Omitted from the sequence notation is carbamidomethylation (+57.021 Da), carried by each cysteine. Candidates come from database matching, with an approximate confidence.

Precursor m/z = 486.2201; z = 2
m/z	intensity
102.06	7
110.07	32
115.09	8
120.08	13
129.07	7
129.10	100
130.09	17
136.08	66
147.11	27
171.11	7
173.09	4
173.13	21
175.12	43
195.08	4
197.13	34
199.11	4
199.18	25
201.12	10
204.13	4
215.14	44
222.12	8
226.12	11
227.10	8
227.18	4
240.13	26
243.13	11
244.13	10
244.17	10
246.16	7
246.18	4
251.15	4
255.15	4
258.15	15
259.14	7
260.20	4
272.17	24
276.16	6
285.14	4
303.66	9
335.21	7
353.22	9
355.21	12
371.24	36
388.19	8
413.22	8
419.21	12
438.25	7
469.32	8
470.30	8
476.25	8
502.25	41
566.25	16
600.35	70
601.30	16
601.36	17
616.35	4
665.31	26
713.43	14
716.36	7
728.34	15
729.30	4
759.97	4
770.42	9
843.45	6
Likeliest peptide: ELYM[Oxidation]M[Oxidation]PR
Reliability: high, 99%
Precursor mass error: +0.4 ppm; Matched intensity: 31%; Bond coverage: 5 of 6; Protein: Surfeit locus protein 1 (SURF1, Q15526); Protein positions: 131-137; Taxon: Homo sapiens; Measured neutral mass: 970.426 Da; Residues whose order the peaks leave open: E1-L2
Assigned peaks: 136.08 = immonium Y, 215.14 = a(2), 175.12 = y(1), 502.25 = y(4)-CH4SO, 665.31 = y(5)-CH4SO, 272.17 = y(2), 566.25 = y(4), 355.21 = y(3)-CH4SO, 419.21 = y(3), 243.13 = b(2), 388.19 = b(3)-H2O, 102.06 = a(1), 255.15 = y(2)-NH3

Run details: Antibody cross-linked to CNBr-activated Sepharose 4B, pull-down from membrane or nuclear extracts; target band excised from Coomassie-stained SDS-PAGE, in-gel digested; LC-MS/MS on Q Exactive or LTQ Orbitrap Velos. Experimental condition: material: SDS-PAGE gel band of immunoprecipitate; treatment: immunoprecipitation with monoclonal antibody; extract: antibody pull-down, in-gel digest. Digestion was done with trypsin. Fragmentation: HCD.